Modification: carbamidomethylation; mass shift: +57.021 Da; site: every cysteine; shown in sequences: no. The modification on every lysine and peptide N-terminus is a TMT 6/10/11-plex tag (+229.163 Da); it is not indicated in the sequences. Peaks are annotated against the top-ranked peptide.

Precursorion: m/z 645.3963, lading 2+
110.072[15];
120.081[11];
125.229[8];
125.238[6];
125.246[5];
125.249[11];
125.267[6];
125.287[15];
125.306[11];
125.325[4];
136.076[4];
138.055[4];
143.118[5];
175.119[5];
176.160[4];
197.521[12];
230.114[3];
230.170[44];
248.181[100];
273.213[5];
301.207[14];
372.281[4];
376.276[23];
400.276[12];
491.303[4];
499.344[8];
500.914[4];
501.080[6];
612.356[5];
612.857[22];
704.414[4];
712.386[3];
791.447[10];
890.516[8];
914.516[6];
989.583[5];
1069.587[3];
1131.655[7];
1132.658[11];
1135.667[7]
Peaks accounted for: y(1) +K 376.276 | y(2) +D 491.303 | y(5) +GGV 704.414 | y(6) +S 791.447 | y(7) +V 890.516 | y(8) +V 989.583 | b(1) +A 301.207 | b(2) +V 400.276 | b(3) +V 499.344 | b(8) 914.516 | a(1) 273.213 | a(2) 372.281 | cleaved tag 230.170
Best match: AVVSGGVDK
Estimated confidence: near certain, 99%
Modifications: only the fixed ones | Theoretical neutral mass: 1288.7756 Da | Matched intensity: 33% | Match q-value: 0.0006 | Source protein: Perilipin (plin2, A0A8C4Z2P8) | Position in protein: 143-151 | Species: Gadus morhua

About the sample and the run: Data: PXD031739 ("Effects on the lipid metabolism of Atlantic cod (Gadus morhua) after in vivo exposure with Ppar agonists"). The sample material stems from Gadus morhua. Recorded for this sample: material: liver. Protease: trypsin. Acquisition: HCD on Q Exactive.